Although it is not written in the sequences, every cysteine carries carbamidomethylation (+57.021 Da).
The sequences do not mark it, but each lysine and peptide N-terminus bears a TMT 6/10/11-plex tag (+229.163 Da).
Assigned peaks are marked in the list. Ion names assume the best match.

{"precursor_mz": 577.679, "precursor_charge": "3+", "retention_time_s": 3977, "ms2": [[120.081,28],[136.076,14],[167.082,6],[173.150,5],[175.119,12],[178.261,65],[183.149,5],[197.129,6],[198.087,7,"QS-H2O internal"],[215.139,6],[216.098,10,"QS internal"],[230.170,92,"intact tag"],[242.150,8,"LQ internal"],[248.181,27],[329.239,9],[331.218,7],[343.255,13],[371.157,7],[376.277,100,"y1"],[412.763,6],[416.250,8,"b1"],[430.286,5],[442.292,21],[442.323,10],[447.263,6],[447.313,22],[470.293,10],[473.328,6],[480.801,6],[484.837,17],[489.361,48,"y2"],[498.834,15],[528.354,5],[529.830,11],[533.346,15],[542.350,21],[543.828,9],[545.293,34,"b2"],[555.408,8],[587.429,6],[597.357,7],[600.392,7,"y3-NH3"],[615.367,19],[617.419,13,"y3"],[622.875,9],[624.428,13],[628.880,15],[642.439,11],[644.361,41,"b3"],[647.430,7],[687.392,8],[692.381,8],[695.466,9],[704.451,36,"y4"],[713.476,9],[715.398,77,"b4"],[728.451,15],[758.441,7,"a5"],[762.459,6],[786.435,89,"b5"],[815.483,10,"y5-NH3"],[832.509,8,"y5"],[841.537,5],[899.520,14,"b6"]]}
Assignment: WEVAALQSQLK 99%
Elemental formula: C74[13C]8H133N17[15N]2O21
Calculated mass: 1730.0133 Da
Explained intensity: 52%
Bond coverage: 10 of 10
Source protein: Cytochrome b-c1 complex subunit 2, mitochondrial (LOC100750822, G3IGA2)
Organism: Cricetulus griseus
Neutral mass: 1730.015 Da

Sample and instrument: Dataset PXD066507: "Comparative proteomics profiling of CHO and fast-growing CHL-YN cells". Species: Cricetulus griseus. Recorded for this sample: tmt channels: CHO-K1-IgG cells, CHL-YN-IgG cells, lung tissue (triplicates); fraction: 24. The proteins were cleaved with trypsin. Which instrument and fragmentation? Orbitrap Fusion Lumos and HCD.